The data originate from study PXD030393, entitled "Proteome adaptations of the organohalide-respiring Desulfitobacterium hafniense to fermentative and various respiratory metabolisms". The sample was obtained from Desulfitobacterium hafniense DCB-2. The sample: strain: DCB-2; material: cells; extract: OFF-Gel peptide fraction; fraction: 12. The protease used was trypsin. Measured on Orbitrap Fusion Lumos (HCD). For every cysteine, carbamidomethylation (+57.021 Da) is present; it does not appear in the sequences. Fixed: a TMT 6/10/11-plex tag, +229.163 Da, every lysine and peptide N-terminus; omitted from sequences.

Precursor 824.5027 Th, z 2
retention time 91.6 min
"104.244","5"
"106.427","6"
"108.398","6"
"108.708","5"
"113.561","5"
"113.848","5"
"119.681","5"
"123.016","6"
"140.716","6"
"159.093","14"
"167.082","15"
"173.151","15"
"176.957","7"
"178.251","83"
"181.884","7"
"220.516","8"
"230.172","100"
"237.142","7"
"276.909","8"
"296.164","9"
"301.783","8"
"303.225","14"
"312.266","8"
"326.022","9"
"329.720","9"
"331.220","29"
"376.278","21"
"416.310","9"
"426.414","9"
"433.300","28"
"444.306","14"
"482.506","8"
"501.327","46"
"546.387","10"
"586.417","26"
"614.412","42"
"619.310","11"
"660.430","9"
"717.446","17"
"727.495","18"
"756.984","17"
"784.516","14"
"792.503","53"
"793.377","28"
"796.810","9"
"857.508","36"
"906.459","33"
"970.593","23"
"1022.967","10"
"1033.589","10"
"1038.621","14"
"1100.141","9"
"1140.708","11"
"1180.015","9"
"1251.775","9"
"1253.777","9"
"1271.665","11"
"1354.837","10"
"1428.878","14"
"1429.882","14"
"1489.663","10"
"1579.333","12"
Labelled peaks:
* 376.278 = y1 +K
* 433.300 = y2 +G
* 546.387 = y3 +I
* 660.430 = y4 +N
* 717.446 = y5 +G
* 331.220 = b1 +T
* 444.306 = b2 +L
* 501.327 = b3 +G
* 614.412 = b4 +I
* 727.495 = b5 +I
* 784.516 = b6 +G
* 857.508 = y7-CH4SO
* 970.593 = y8-CH4SO
* 1140.708 = y10-CH4SO
* 1038.621 = b9-CH4SO
* 303.225 = a1
* 416.310 = a2
* 586.417 = a4
* 792.503 = parent-CH4SO++
* 230.172 = intact tag
Candidates:
1) TLGIIGM(+15.99)GNIGK	0.99
PTMs: oxidation on M7; Matched intensity: 52%; Backbone bonds with an ion: 11 of 11; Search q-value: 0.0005; Organism: Desulfitobacterium hafniense